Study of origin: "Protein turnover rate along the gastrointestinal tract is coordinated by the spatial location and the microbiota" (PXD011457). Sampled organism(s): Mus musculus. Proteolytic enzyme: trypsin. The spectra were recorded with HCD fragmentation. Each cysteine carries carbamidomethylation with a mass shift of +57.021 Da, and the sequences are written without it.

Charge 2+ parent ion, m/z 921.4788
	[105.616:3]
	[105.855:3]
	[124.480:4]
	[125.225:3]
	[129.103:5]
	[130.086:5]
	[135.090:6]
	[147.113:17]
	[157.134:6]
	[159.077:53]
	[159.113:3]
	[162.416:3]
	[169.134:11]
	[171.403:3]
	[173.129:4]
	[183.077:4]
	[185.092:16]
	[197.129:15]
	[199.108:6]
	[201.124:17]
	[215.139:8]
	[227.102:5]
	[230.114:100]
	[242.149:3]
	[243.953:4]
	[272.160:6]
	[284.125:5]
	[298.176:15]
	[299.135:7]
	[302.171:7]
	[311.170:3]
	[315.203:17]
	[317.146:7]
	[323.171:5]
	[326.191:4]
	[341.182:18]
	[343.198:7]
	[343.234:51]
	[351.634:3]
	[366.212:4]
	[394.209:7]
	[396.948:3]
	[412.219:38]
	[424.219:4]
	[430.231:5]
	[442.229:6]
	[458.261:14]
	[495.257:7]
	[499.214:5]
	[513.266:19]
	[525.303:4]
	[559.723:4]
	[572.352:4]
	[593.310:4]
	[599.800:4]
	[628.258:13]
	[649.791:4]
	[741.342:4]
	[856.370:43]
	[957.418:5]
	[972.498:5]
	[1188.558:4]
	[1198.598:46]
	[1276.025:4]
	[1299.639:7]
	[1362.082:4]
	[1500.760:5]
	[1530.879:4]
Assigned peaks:
m/z 147.113: y1 +K
m/z 343.234: y3 +PV
m/z 458.261: y4 +D
m/z 972.498: y9
m/z 1198.598: y11 +PE
m/z 599.800: y11²⁺
m/z 1299.639: y12 +T
m/z 159.077: b2 +TG
m/z 230.114: b3 +A
m/z 343.198: b4 +I
m/z 430.231: b5 +S
m/z 129.103: y1-H2O
m/z 130.086: y1-NH3
m/z 412.219: b5-H2O
m/z 525.303: b6-H2O
m/z 315.203: a4
m/z 169.134: internal-PV-CO
m/z 173.129: internal-IS-CO
m/z 197.129: internal-PV
m/z 199.108: internal-TP
m/z 201.124: internal-IS
m/z 215.139: internal-LT
m/z 227.102: internal-PE
m/z 242.149: internal-GAI
m/z 272.160: internal-AIS
m/z 284.125: internal-PEG
m/z 302.171: internal-SLT
m/z 499.214: internal-PEGSQ
m/z 628.258: internal-PEGSQE
ID: TGAISLTPEGSQELDPVK
Match confidence: confident, 99%
Lower-ranked matches: -
Calculated monoisotopic mass: 1840.9418 Da | Matched intensity: 65% | Cleavages seen: 10 of 17 | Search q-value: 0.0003 | Order not shown by the fragments: T1-G2, P8-E9, G10-L14, P16-V17